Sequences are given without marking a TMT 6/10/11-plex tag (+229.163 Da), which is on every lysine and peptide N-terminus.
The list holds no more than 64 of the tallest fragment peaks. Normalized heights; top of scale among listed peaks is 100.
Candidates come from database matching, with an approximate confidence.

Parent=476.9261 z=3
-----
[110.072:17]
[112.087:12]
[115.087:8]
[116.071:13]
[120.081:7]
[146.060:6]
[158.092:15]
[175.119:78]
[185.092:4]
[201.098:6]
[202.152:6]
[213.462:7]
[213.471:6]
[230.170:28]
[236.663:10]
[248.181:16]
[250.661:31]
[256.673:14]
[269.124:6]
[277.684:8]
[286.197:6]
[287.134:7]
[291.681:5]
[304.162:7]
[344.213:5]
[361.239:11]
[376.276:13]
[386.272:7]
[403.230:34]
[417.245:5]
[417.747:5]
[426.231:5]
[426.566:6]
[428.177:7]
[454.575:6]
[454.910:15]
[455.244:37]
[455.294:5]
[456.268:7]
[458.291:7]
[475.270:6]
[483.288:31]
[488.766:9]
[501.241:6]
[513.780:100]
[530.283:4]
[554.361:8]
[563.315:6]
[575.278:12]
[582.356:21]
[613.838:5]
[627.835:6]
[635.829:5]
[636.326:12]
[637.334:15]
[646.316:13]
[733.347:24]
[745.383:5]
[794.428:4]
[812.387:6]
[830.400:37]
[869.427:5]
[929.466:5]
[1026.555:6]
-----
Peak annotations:
m/z 175.119: y1+
m/z 304.162: y2+
m/z 403.230: y3+
m/z 575.278: y5+
m/z 646.316: y6+
m/z 733.347: y7+
m/z 830.400: y8+
m/z 929.466: y9+
m/z 344.213: b1+
m/z 250.661: b2++
m/z 456.268: b7++
m/z 1026.555: b8+
m/z 513.780: b8++
m/z 563.315: b9++
m/z 627.835: b10++
m/z 158.092: y1-NH3+
m/z 287.134: y2-NH3+
m/z 812.387: y8-H2O+
m/z 483.288: b2-NH3+
m/z 582.356: b3-NH3+
m/z 291.681: b3-NH3++
m/z 185.092: internal PS
m/z 428.177: internal PSAGD
m/z 112.087: imm(R-NH3)
m/z 230.170: tag ion
Match: NRVPSAGDVER, probability 0.99
Modifications: only the fixed ones; Formula: C56[13C]4H102N19[15N]O20; Intensity explained: 60%; Bonds covered: 10 of 10; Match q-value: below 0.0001; Protein's organism: Equus caballus

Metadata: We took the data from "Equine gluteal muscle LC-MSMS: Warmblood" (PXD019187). The sample is from Equus caballus. Experimental condition: strain: Warmblood; material: gluteus medius muscle; mixed groups: myofibrillar myopathy and control horses in one TMT10 set; extract: RIPA buffer protein extract, tryptic peptides. The digest was prepared with trypsin. Data acquired on Q Exactive HF.